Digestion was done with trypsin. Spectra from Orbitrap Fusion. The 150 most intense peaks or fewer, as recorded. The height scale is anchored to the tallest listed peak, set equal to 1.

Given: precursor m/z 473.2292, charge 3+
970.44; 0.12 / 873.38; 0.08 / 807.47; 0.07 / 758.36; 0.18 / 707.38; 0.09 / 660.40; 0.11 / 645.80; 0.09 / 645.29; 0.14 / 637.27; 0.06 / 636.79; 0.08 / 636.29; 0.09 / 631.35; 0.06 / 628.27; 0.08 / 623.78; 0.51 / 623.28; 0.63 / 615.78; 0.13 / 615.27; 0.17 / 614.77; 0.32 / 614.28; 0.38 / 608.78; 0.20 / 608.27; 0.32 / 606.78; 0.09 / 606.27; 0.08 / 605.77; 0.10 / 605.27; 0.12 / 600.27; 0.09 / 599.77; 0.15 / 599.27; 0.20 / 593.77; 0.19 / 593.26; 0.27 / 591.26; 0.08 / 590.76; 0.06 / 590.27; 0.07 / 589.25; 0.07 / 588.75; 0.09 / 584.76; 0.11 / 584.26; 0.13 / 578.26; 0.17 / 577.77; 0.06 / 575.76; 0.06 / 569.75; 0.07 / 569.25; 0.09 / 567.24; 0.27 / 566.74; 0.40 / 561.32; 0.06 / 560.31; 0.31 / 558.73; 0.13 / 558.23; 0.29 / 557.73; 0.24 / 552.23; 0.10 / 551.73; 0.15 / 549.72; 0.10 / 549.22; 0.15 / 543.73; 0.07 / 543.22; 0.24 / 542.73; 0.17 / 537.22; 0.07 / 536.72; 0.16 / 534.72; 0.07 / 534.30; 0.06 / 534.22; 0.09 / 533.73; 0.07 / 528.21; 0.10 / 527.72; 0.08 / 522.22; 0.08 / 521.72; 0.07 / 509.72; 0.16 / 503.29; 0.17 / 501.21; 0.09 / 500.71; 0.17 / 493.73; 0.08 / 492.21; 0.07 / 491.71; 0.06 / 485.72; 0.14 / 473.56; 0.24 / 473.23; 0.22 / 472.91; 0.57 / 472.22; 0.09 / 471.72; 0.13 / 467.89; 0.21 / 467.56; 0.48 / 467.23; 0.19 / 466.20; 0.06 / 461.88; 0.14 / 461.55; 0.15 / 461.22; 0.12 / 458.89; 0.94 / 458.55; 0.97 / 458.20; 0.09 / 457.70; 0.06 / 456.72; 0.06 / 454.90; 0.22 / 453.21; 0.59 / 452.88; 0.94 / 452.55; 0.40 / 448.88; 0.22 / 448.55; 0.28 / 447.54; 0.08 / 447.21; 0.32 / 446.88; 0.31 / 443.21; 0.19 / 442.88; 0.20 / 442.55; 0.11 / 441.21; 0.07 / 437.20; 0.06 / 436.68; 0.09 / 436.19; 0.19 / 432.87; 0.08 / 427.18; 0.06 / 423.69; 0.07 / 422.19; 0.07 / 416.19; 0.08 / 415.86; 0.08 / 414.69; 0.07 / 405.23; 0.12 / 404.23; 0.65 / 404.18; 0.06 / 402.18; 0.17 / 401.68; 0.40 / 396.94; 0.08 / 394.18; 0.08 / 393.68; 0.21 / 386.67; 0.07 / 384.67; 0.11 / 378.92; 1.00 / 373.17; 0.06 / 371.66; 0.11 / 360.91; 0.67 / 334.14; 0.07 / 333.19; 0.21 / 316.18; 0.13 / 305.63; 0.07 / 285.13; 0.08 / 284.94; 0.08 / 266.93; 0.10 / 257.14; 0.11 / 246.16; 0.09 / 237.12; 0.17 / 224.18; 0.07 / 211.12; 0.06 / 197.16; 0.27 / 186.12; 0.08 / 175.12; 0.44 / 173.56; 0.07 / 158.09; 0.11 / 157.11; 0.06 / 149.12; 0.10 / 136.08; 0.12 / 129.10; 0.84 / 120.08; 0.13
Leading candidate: KLNSETFGVASAR + a calcium ion in place of two protons (+37.947 Da) (site open), probable
Neutral mass: 1416.666 Da
Explained peaks:
y1	175.12
y2	246.16
y3	333.19
y4	404.23
y5	503.29
y6	560.31
y7	707.38
y11++	588.75
y12++	645.29
b5++	305.63
b8++	458.20
y1-H2O	157.11
y1-NH3	158.09
y12-H2O++	636.29
b2-H2O	224.18
b11-H2O++	577.77
p-H2O+++	467.23
p-NH3+++	467.56
p+++	473.23
imm. F	120.08
y4 13C	405.23
p-NH3+++ 13C	467.89
p+++ 13C	473.56
y6 13C	561.32
y11++ 13C	589.25
y12-H2O++ 13C	636.79
y12++ 13C	645.80